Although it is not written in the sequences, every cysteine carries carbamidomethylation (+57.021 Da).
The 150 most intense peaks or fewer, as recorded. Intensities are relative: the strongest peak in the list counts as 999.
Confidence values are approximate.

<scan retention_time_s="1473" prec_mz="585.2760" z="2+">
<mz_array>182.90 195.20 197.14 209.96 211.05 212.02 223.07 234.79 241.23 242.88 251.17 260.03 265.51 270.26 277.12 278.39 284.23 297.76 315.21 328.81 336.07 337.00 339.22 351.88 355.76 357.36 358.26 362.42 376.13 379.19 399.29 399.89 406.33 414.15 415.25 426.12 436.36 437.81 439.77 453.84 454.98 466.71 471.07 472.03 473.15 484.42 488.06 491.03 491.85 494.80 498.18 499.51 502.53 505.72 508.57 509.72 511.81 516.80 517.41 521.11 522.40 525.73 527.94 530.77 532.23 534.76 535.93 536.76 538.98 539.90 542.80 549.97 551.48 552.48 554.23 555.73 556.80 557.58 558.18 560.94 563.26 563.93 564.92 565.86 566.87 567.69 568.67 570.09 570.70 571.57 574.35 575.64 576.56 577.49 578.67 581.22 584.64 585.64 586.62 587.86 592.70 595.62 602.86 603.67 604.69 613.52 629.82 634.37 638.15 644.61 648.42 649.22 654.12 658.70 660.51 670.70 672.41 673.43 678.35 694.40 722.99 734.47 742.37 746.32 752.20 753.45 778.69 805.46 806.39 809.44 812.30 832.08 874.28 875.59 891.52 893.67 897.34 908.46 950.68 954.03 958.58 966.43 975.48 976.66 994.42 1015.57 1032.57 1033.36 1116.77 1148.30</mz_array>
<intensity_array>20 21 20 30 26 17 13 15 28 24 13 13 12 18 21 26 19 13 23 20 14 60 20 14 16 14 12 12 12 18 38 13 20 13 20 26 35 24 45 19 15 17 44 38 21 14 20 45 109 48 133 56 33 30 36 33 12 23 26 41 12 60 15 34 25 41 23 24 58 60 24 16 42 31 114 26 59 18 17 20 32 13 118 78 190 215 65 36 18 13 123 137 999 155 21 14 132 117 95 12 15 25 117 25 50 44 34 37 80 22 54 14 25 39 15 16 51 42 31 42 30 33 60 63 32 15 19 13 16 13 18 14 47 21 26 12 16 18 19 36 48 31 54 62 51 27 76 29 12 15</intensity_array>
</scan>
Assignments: 576.56 is p-H2O++, 498.18 is y4+, 975.48 is y8+, 874.28 is y7+, 654.12 is b6-H2O+
Proposed peptide: HGTFNDVHSR (prob. 0.99)
Molecular formula: C49H72N18O16
Theoretical neutral mass: 1168.5374 Da
Share of listed intensity explained: 19%
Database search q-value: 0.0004
Precursor neutral mass: 1168.537 Da
Residues whose order the peaks leave open: H1-G2, F4-D6, V7-R10

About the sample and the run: Digestion protease: trypsin. MS/MS on LTQ Orbitrap Velos, fragmentation by CID. Fragments were measured at unit resolution, so match them within 0.5 m/z.